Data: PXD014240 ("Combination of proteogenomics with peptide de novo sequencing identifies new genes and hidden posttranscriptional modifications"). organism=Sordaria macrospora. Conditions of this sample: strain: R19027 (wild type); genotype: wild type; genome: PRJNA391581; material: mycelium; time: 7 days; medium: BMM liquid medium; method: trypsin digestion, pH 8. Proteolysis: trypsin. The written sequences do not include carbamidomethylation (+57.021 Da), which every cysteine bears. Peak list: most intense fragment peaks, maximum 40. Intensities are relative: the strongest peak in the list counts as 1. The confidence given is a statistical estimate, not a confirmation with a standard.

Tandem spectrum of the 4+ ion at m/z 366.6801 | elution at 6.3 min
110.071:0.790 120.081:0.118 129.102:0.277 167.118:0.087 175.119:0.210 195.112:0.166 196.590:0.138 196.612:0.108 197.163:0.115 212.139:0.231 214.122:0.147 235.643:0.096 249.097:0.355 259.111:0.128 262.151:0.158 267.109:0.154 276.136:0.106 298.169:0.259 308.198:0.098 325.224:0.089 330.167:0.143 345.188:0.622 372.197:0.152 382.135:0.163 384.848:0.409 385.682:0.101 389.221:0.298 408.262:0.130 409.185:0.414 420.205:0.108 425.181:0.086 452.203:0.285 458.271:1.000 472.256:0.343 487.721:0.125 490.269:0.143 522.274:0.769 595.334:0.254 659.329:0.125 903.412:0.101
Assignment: KM[+15.9949]LTADEHLM[+15.9949]SR (very strong, 99%)
PTMs: oxidation on M2 and oxidation on M10
Chemical formula: C59H102N18O21S2
Mass error: +0.3 ppm
Intensity explained: 80%
Neutral mass: 1462.691 Da
Labelled peaks: 458.271 y4-CH4SO, 110.071 immonium H, 522.274 y4, 345.188 y3-CH4SO, 409.185 y3, 249.097 internal-EH-H2O, 472.256 b4-H2O, 389.221 b3, 452.203 y7++, 298.169 y5-CH4SO++, 595.334 y5-CH4SO, 212.139 b2-CH4SO, 175.119 y1, 195.112 b3++, 382.135 internal-DEH, 262.151 y2, 267.109 internal-EH, 372.197 b3-NH3, 330.167 y5++, 490.269 b4, 259.111 b2-NH3, 487.721 y8++, 659.329 y5, 420.205 y7-CH4SO++, 276.136 b2, 385.682 y6-H2O++, 325.224 b3-CH4SO